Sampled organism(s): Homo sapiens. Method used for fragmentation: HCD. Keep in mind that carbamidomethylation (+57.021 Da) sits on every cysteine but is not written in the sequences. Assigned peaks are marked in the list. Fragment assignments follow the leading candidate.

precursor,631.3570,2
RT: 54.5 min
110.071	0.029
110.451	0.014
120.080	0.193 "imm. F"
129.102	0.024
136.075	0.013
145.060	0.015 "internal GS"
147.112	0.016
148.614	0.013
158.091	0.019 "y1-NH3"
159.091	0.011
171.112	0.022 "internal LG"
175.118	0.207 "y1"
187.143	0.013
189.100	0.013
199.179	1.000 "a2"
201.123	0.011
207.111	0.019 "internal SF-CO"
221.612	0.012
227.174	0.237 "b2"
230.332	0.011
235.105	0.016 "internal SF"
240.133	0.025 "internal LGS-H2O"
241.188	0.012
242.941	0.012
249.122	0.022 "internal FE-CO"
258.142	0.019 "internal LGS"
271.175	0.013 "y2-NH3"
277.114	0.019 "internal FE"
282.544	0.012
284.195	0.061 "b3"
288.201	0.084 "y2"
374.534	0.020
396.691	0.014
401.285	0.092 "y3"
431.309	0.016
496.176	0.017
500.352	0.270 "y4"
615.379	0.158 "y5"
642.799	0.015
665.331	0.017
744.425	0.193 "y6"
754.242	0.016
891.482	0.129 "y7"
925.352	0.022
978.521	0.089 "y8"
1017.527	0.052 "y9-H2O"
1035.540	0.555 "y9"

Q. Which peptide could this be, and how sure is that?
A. LLGSFEDVLIR [firm]

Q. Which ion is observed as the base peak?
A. m/z 199.179: a2, the first 2 residues (LL), charge 1+, minus CO.

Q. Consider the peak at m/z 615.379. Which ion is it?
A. That peak, m/z 615.379, is y5: the last 5 residues (DVLIR), charge 1+.

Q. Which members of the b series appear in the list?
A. b2 and b3.

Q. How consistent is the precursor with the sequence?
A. The m/z should be 631.3612 in theory, so the error is -6.6 ppm.